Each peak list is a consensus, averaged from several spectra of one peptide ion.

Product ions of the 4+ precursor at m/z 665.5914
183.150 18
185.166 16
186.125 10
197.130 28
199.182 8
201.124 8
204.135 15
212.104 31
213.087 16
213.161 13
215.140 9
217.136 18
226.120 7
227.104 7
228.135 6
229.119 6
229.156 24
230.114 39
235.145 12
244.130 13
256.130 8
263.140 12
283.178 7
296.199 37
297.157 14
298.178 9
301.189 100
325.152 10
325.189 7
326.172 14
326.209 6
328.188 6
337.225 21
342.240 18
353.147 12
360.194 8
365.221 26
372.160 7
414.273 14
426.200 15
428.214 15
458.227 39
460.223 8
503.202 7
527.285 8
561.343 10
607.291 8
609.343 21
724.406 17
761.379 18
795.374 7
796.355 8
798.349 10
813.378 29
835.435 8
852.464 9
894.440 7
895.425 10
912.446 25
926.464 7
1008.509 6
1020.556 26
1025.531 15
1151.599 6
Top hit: IVDAQGNDVLIPGTDMPAQYFLPGK
Conf.: almost certain, 99%
Mods: none | Theoretical neutral mass: 2658.3363 Da | Backbone bonds with an ion: 15 of 24 | From protein: DNA-directed RNA polymerase subunit beta' (rpoC, P0A8T7)
Fragment matches:
  301.189 y3
  813.378 b8
  1020.556 y9
  912.446 b9
  761.379 y14^2
  724.406 y6
  185.166 a2
  204.135 y2
  1025.531 b10
  414.273 y4
  297.157 int PAQ
  213.161 b2
  561.343 y5
  186.125 y2-H2O
  895.425 b9-NH3
  852.464 y7
  527.285 b5
  607.291 int PAQYF
  256.130 int PGT
  835.435 y7-NH3
  460.223 int PAQY
  796.355 b8-NH3
  795.374 b8-H2O
  894.440 b9-H2O
  283.178 y3-H2O
  1008.509 b10-NH3
  328.188 b3
  1151.599 y10

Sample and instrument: The sample is from Escherichia coli. Fragmentation: HCD.